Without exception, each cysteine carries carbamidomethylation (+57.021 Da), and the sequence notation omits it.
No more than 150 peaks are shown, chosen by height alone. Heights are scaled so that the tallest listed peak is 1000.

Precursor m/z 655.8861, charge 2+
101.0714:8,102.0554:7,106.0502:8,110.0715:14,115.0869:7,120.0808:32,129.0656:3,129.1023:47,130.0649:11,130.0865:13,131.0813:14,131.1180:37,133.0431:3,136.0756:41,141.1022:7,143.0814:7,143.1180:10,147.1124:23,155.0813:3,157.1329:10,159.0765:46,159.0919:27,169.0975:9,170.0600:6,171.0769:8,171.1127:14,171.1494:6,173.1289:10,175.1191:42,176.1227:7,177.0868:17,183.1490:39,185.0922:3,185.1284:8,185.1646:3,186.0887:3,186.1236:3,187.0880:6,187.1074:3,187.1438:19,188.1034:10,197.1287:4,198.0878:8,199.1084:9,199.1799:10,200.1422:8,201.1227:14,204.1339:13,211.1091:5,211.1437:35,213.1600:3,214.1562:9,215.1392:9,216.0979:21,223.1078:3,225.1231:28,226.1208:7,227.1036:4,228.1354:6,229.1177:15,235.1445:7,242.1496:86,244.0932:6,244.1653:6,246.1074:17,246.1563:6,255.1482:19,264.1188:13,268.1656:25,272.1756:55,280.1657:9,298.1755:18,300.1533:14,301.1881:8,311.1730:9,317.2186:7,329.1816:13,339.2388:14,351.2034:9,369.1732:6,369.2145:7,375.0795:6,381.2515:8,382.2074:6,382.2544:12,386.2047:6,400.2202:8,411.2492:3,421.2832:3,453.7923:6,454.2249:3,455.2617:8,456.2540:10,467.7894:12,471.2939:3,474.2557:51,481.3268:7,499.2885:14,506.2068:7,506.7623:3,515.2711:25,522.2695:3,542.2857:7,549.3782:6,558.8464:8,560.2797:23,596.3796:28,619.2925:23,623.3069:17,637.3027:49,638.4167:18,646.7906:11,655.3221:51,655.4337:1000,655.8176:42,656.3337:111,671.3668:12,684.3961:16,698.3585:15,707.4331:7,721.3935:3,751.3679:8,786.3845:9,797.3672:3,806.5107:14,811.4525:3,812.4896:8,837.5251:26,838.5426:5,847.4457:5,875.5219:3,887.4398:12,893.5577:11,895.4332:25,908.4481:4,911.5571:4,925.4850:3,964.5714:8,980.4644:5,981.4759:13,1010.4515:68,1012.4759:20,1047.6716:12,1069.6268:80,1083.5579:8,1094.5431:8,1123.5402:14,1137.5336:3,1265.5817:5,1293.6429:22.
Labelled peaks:
| m/z | ion |
|---|---|
| 242.1496 | b2 |
| 1069.6268 | y11 |
| 474.2557 | y5 |
| 159.0765 | y2-H2O |
| 225.1231 | b2-NH3 |
| 837.5251 | b8 |
| 298.1755 | internal-PLS |
| 246.1074 | y3-H2O |
| 177.0868 | y2 |
| 684.3961 | y7 |
| 499.2885 | b5 |
| 339.2388 | internal-KPI |
| 329.1816 | b3 |
| 264.1188 | y3 |
| 1047.6716 | b10 |
| 467.7894 | b9 2+ |
| 893.5577 | y9-H2O |
| 456.2540 | y5-H2O |
| 280.1657 | internal-PLS-H2O |
| 311.1730 | b3-H2O |
| 214.1562 | a2 |
| 558.8464 | b11-H2O 2+ |
| 400.2202 | b4 |
| 106.0502 | y1 |
| 964.5714 | y10-H2O |
| 301.1881 | a3 |
| 101.0714 | immonium Q |
| 812.4896 | y8 |
| 369.2145 | internal-PLSA |
| 386.2047 | internal-QSAV |
| 382.2074 | b4-H2O |
| 911.5571 | y9 |
| 471.2939 | a5 |
| 421.2832 | internal-PIPL |
Best candidate: IQSAVKPIPLSAS (very strong, 99%)
Chemical formula: C59H103N15O18 | Mass error: -2.2 ppm | Matched intensity: 19% | Cleavages seen: 10 of 12 | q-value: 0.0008 | Order not fixed by the main ion series: I1-Q2, P7-I8

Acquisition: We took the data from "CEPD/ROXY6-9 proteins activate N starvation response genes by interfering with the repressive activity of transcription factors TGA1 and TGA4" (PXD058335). This sample is of Arabidopsis thaliana origin. Conditions of this sample: strain: Col-0; material: root; treatment: biotin 150 µM, 1 h; extract: streptavidin pull-down of biotinylated proteins. Digestion protease: trypsin. Source instrument: Q Exactive HF. These are deconvoluted peaks, so an ion of higher charge, the precursor included, can appear at its 1+ m/z.